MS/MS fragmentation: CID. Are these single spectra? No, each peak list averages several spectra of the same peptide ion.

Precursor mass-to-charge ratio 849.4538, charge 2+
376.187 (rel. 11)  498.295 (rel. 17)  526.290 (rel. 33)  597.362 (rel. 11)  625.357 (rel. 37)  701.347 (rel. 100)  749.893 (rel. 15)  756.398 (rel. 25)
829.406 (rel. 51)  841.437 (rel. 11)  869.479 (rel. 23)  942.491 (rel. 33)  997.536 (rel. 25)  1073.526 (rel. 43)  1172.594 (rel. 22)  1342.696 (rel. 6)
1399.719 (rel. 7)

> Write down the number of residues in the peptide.
Number of residues: 17.

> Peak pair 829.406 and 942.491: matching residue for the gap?
The match is leucine or isoleucine (L/I): gap 113.085, residue mass 113.084.

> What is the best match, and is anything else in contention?
  AQVGGLVMLQPEVGGSR: 99%

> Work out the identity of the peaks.
701.35 y7
829.41 y8
1073.53 y10
625.36 b7
526.29 b6
942.49 y9
997.54 b10
756.40 b8
869.48 b9
1172.59 y11
498.30 a6
749.89 y15(2+)
597.36 a7
376.19 y4
1399.72 y14
1342.70 y13